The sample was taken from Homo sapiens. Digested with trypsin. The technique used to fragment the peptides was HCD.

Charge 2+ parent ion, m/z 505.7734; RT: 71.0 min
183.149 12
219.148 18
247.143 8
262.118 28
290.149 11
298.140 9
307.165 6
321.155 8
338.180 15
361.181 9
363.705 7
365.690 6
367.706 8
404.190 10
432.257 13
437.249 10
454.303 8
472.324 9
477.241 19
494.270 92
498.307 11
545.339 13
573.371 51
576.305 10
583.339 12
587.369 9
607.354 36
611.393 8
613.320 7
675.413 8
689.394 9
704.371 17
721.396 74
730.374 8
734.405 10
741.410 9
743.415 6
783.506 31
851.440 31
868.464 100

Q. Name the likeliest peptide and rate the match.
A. [Carbamyl]-VFNLGVYR, probability 0.99

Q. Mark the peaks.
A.
262.118 internal FN
290.149 b2
321.155 y2-NH3
338.180 y2
404.190 b3
437.249 y3
477.241 y4-NH3
494.270 y4
607.354 y5
704.371 y6-NH3
721.396 y6
851.440 y7-NH3
868.464 y7

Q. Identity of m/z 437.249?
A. The signal at m/z 437.249 corresponds to y3, namely the last 3 residues (VYR), charge 1+.

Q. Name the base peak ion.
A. The signal at m/z 868.464 is annotated y7: the last 7 residues (FNLGVYR), charge 1+.

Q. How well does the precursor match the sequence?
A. By calculation the m/z is 505.7745, which means an error of -2.2 ppm.

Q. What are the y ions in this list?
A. y2, y3, y4, y5, y6 and y7.